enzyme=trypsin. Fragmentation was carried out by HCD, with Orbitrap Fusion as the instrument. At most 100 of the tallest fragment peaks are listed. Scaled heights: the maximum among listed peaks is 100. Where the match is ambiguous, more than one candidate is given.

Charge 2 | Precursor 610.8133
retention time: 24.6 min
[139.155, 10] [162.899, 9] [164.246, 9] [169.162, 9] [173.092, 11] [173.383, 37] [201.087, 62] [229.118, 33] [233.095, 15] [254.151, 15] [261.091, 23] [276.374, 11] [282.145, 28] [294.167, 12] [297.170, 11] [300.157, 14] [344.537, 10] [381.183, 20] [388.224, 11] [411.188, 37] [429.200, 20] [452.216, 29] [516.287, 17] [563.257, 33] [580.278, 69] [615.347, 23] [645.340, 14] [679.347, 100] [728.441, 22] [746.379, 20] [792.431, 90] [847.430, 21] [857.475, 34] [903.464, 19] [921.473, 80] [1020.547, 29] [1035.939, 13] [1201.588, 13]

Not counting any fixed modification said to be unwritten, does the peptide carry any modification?
Yes, it carries oxidation on M9.

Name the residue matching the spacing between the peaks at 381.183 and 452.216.
The residue matching the gap of 71.033 is alanine (A), residue mass 71.037.

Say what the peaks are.
* 381.183 = y3
* 452.216 = y4
* 580.278 = y5
* 679.347 = y6
* 792.431 = y7
* 921.473 = y8
* 1020.547 = y9
* 201.087 = b2
* 300.157 = b3
* 429.200 = b4
* 563.257 = y5-NH3
* 615.347 = y6-CH4SO
* 857.475 = y8-CH4SO
* 903.464 = y8-H2O
* 282.145 = b3-H2O
* 411.188 = b4-H2O
* 173.092 = a2
* 229.118 = VE internal

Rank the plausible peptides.
EAVELVQAM[Oxidation]SK (99%)